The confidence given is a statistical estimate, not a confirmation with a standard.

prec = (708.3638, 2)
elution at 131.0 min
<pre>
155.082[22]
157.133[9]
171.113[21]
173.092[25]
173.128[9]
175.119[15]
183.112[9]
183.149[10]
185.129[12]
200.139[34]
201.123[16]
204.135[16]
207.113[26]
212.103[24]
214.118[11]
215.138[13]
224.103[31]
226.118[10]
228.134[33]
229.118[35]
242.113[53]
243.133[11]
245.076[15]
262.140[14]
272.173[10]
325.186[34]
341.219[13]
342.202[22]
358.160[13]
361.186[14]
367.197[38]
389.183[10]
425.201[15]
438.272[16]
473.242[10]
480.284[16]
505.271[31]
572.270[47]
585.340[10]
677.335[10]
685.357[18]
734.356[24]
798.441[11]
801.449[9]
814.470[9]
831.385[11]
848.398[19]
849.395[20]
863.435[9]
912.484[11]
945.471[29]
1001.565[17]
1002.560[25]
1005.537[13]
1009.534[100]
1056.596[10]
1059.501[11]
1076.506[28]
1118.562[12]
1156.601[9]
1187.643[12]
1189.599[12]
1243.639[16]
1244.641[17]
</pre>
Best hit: ATSFPNLIFYDK
Confidence in the match: 99%
Modifications: none; Elemental formula: C68H98N14O19; Theoretical neutral mass: 1414.7133 Da; Matched intensity: 38%; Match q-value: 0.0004; Protein match: Thioredoxin-like fold domain-containing protein (aq_1343, O67360); Residues: 107-118; Measured neutral mass: 1414.713 Da; Residues whose order the peaks leave open: A1-T2, D11-K12
Fragment ions:
<pre>
155.082[22] b2-H2O+
157.133[9] ?
171.113[21] ?
173.092[25] b2+
173.128[9] ?
175.119[15] ?
183.112[9] ?
183.149[10] ?
185.129[12] ?
200.139[34] ?
201.123[16] ?
204.135[16] ?
207.113[26] ?
212.103[24] ?
214.118[11] ?
215.138[13] ?
224.103[31] ?
226.118[10] ?
228.134[33] ?
229.118[35] ?
242.113[53] b3-H2O+
243.133[11] ?
245.076[15] ?
262.140[14] y2+
272.173[10] ?
325.186[34] int(PNL)
341.219[13] int(NLI)
342.202[22] ?
358.160[13] ?
361.186[14] ?
367.197[38] ?
389.183[10] b4-H2O+
425.201[15] y3+
438.272[16] int(PNLI)
473.242[10] ?
480.284[16] ?
505.271[31] y8++
572.270[47] y4+
585.340[10] int(PNLIF)
677.335[10] ?
685.357[18] y5+
734.356[24] ?
798.441[11] y6+
801.449[9] ?
814.470[9] ?
831.385[11] ?
848.398[19] ?
849.395[20] ?
863.435[9] ?
912.484[11] y7+
945.471[29] ?
1001.565[17] ?
1002.560[25] ?
1005.537[13] ?
1009.534[100] y8+
1056.596[10] ?
1059.501[11] ?
1076.506[28] ?
1118.562[12] ?
1156.601[9] y9+
1187.643[12] ?
1189.599[12] ?
1243.639[16] y10+
1244.641[17] y10+ 13C
</pre>

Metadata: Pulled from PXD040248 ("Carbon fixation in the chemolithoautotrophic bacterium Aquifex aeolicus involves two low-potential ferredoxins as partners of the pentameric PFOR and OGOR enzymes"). Material from Aquifex aeolicus was analysed. Recorded for this sample: strain: VF5; material: cells; medium: SME mineral medium with thiosulfate under H2/CO2; time: late exponential phase; extract: total protein extract (5% SDS), S-Trap digestion. Enzyme: trypsin. Mass spectrometer: Q Exactive. Fragmentation method: HCD.